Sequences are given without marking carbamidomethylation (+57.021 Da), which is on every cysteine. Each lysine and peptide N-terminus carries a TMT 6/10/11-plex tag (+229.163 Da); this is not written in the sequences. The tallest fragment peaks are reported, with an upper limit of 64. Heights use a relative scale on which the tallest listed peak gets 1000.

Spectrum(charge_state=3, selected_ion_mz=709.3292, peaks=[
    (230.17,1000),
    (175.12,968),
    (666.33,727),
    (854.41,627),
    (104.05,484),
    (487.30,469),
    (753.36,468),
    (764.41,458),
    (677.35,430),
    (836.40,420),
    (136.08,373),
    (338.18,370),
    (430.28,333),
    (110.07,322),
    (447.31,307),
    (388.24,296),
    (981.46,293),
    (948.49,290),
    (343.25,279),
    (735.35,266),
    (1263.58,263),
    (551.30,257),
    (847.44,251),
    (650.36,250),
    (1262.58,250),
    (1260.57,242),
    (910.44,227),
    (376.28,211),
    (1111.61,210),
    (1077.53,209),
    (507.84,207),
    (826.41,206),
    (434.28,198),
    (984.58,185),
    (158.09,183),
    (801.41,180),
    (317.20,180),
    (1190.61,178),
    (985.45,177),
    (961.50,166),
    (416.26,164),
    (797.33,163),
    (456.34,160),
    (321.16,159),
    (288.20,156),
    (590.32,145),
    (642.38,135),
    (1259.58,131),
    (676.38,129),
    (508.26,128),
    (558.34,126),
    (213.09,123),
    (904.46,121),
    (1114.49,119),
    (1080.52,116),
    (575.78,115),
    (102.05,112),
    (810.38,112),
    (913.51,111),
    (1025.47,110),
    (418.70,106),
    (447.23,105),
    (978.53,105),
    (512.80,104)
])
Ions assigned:
y_1 175.12
y_2 288.20
y_3 416.26
y_4 487.30
y_5 650.36
y_6 764.41
b_1 317.20
b_2 388.24
b_3 551.30
b_4 666.33
b_5 753.36
b_6 854.41
b_7 985.45
b_8 1114.49
y_1-NH3 158.09
y_7-CH4SO 847.44
y_8-CH4SO 948.49
y_9-CH4SO 1077.53
b_5-H2O 735.35
b_6-H2O 836.40
a_6 826.41
Imm-E 102.05
Imm-M 104.05
Imm-Y 136.08
tag ion 230.17
Call: SAYDSTMETM(ox)NYAQIR, 99%
PTMs: oxidation on M10 | Chemical formula: C86[13C]4H141N22[15N]O32S2 | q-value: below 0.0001 | Protein: ATP-citrate synthase (Acly, P16638) | Stretches of unproven order: T9-M10

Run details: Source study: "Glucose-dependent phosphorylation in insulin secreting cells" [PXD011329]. The sample originates from Rattus norvegicus. Recorded for this sample: strain: INS-1E; material: cell lysate; medium: Krebs-Ringer bicarbonate HEPES buffer; multiplexed conditions: high glucose 16.7 mM and low glucose 2.5 mM at 5, 30 and 60 min. The proteins were cleaved with trypsin. The mass spectrometer used for acquisition was LTQ Orbitrap Elite.